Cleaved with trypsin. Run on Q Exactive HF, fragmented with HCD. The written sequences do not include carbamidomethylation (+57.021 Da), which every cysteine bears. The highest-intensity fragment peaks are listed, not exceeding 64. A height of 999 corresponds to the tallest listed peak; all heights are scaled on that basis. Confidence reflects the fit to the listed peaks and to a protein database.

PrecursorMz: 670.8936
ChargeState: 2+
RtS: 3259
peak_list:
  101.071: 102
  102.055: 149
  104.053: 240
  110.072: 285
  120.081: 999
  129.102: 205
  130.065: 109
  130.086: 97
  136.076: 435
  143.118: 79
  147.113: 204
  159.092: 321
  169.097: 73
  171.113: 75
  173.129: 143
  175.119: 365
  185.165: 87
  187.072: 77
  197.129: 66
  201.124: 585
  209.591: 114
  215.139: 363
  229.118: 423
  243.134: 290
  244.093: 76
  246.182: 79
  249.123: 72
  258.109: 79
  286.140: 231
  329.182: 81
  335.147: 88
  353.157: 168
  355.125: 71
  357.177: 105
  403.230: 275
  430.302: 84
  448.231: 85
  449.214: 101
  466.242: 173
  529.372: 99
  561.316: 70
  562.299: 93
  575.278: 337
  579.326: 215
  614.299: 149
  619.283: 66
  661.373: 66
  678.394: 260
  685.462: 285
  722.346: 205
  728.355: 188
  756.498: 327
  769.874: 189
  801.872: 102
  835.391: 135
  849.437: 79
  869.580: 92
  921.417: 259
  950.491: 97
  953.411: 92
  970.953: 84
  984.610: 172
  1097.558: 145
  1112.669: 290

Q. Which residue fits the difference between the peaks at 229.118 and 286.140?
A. The observed gap, 57.022, agrees with the residue mass of glycine (G), 57.021.

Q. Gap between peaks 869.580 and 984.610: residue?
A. The spacing of 115.030 matches aspartate (D), whose residue mass is 115.027.

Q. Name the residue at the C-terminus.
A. K = lysine.

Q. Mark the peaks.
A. Imm-E = 102.055, y1-H2O+ = 129.102, y1-NH3+ = 130.086, y1+ = 147.113, a2+ = 201.124, b2+ = 229.118, internal GAD = 244.093, y2+ = 246.182, internal EGA = 258.109, b3+ = 286.140, a4+ = 329.182, b4+ = 357.177, y4+ = 430.302, y5+ = 529.372, y7+ = 685.462, y8+ = 756.498, y9+ = 869.580, y10+ = 984.610, y12+ = 1112.669

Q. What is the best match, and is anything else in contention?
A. VEGADLAGVVALVK (prob. 0.99)

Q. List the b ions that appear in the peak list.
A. b2, b3 and b4.